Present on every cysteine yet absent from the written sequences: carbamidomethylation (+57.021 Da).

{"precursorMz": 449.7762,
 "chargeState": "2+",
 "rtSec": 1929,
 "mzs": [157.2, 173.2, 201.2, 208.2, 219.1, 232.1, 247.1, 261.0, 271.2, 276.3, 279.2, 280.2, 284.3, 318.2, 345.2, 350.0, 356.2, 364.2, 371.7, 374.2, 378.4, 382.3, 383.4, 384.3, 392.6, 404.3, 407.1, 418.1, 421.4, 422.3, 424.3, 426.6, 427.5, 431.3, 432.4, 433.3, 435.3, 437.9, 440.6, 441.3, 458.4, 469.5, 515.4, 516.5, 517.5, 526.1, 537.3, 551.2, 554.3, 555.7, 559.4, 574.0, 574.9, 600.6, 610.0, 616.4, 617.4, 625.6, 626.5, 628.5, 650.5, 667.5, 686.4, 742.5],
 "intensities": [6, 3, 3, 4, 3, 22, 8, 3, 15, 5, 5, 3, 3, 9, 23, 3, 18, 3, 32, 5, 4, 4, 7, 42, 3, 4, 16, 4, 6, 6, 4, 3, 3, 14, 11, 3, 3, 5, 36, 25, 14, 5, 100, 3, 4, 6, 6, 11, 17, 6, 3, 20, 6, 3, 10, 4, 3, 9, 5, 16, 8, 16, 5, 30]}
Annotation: y2 +GR at 232.1, y3 +I at 345.2, y4 +L at 458.4, y5 +G at 515.4, y6 +I at 628.5, y7 +N at 742.5, y7^2 at 371.7, b3 +GVN at 271.2, b4 +I at 384.3, b6 +GL at 554.3, b7 +I at 667.5, b5-NH3 at 424.3, b6-NH3 at 537.3, b7-NH3 at 650.5, prec-H2O^2 at 440.6, y5 13C at 516.5
Proposed peptide: GVNIGLIGR
Est. probability: 99%
Not ruled out: n/a
PTMs: none
Formula: C39H71N13O11
Calculated mass: 897.5396 Da
Error: -1.9 ppm
Cleavages seen: 6 of 8
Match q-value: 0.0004
Observed mass: 897.538 Da
Specificity: one end was not made by the enzyme

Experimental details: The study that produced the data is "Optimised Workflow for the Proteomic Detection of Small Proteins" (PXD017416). Origin (species): Bacillus subtilis subsp. subtilis str. 168. Conditions of this sample: strain: 168 trp+; material: cells (intracellular proteins); extract: Lys-C digest; method: LTQ Orbitrap Elite, CID. Ions fragmented via CID. Fragment tolerance: 0.5 m/z.